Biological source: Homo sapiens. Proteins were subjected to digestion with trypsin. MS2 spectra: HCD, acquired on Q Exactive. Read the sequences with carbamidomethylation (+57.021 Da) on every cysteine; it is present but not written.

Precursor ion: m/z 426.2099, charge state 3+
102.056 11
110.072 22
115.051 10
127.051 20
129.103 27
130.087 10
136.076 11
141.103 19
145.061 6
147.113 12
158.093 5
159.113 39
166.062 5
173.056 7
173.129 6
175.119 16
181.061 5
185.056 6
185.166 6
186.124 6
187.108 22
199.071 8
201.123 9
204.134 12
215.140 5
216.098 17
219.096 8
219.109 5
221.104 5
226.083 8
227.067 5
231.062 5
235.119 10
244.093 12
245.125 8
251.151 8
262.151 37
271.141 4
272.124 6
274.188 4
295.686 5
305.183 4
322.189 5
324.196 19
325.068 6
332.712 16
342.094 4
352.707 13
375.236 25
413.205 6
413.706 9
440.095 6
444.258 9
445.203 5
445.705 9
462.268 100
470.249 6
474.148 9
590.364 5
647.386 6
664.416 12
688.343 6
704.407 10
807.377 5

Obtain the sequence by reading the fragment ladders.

The precursor at m/z 426.2099, charge 3+, has a neutral mass of 1275.608 Da.

y ladder from the C-terminus, baseline water + proton = 19.018:
y1 175.119: +156.101 = R
y2 262.151: +87.032 = S
y3 375.236: +113.085 = L/I
y4 462.268: +87.032 = S
y? 704.407: +242.139 = a mass that would fit E + L/I, or K + N
Step from the final y ion to the whole peptide (MH+): 572.21 = a gap of unknown composition

We read the b series from the N-terminus, starting from a proton (1.007):
b2 244.093: +243.086 = a mass that would fit D + Q, or E + N, or G + W
b4 474.148: +230.055 = perhaps D + D

Given the precursor mass, the b ion at 474.148 and the y ion at 704.407 break bonds that are 99.07 apart: V

That gives [243.086 Da][230.055 Da]V[242.139 Da]SLSR; these steps do not settle the rest. L stands for leucine or isoleucine, which have the same mass.

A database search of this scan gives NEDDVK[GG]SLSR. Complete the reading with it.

The gap of 243.086 is NE, calculated 243.086.
The gap of 230.055 is DD, calculated 230.054.
The gap of 242.139 is K[GG], calculated 242.138.
The peptide's calculated mass is 1275.606 Da.

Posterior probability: 99%
Ion assignments: 102.056 = immonium E, 158.093 = y1-NH3+, 175.119 = y1+, 216.098 = a2+, 226.083 = b2-H2O+, 227.067 = b2-NH3+, 244.093 = b2+, 245.125 = y2-NH3+, 262.151 = y2+, 342.094 = b3-NH3+, 352.707 = y5++, 375.236 = y3+, 444.258 = y4-H2O+, 462.268 = y4+, 474.148 = b4+, 704.407 = y5+